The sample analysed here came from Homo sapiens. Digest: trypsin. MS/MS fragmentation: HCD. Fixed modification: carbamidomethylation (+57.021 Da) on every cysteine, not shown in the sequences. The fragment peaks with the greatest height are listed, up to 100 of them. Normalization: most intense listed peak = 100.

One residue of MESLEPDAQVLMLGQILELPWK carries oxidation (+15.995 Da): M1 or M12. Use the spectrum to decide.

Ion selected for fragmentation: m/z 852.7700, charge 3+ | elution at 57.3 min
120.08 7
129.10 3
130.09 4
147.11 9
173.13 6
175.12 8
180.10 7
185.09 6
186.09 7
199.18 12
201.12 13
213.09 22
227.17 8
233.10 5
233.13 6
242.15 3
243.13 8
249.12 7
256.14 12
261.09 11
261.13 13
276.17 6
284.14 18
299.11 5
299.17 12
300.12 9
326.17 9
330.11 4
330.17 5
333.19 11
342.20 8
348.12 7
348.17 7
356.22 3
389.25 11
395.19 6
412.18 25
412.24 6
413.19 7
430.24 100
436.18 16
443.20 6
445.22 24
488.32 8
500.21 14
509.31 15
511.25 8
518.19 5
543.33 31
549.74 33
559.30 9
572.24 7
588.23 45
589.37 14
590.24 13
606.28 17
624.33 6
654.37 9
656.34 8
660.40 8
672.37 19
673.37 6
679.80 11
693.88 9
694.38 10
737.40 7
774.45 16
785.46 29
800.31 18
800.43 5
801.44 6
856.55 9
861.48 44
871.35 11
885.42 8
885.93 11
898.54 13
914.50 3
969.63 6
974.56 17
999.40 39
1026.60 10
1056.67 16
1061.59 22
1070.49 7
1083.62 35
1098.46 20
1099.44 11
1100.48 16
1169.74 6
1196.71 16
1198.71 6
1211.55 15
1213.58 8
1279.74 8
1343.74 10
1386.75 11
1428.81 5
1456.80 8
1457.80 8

Looking at b2 at 261.09, b5 at 590.24 and b10 at 1100.48, the match is with M12, not with M1. The site is M12: MESLEPDAQVLM[Oxidation]LGQILELPWK.

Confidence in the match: 0.99
Fragment matches: 147.11 [y1], 333.19 [y2], 430.24 [y3], 543.33 [y4], 672.37 [y5], 785.46 [y6], 898.54 [y7], 1026.60 [y8], 1083.62 [y9], 1196.71 [y10], 1343.74 [y11], 1456.80 [y12], 261.09 [b2], 348.12 [b3], 590.24 [b5], 1100.48 [b10], 1213.58 [b11], 129.10 [y1-H2O], 130.09 [y1-NH3], 654.37 [y5-H2O], 1279.74 [y11-CH4SO], 330.11 [b3-H2O], 443.20 [b4-H2O], 572.24 [b5-H2O], 233.10 [a2], 299.17 [internal-AQV], 330.17 [internal-ESL], 356.22 [internal-ILE], 412.18 [internal-PDAQ], 511.25 [internal-PDAQV], 624.33 [internal-PDAQVL], 1457.80 [y12 13C]